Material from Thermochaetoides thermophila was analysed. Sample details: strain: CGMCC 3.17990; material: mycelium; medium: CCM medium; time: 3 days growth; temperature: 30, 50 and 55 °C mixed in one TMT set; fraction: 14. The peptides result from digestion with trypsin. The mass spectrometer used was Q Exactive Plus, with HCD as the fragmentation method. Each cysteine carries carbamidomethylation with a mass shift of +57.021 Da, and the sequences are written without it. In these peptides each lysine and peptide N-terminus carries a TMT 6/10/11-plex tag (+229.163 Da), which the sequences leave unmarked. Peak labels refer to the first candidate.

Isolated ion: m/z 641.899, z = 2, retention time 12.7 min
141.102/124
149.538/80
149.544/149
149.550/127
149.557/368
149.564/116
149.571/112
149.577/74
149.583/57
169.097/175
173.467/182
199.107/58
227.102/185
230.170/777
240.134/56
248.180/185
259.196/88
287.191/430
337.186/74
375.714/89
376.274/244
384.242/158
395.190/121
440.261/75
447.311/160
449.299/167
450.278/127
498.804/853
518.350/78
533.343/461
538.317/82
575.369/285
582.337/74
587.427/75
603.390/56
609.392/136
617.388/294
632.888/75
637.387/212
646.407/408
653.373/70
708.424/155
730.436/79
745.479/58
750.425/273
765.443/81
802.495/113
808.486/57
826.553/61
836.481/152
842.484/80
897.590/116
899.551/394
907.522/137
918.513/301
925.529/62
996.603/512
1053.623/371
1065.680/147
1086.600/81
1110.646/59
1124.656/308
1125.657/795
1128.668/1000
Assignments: y1 +K 376.274 | y2 +A 447.311 | y3 +A 518.350 | y4 +G 575.369 | y5 +A 646.407 | y6 +V 745.479 | y7 +G 802.495 | y8 +P 899.551 | y8(2+) 450.278 | y9 +P 996.603 | y9(2+) 498.804 | b1 +G 287.191 | b2 +P 384.242 | b4 +PG 538.317 | b5 +V 637.387 | b6 +A 708.424 | b7 +G 765.443 | b8 +A 836.481 | b9 +A 907.522 | a1 259.196 | a5 609.392 | a8 808.486 | parent-H2O(2+) 632.888 | tag ion 230.170
Candidate: GPPGVAGAAK
Confidence: 99%
Mods: only the fixed ones; Calculated monoisotopic mass: 1281.7811 Da; Intensity explained: 44%; From protein: Putative ADP-ribosylation factor (CTHT_0022370, G0S432); Position in protein: 911-920; Protein's organism: Chaetomium thermophilum; Neutral mass: 1281.783 Da; Residues the ladder does not order: none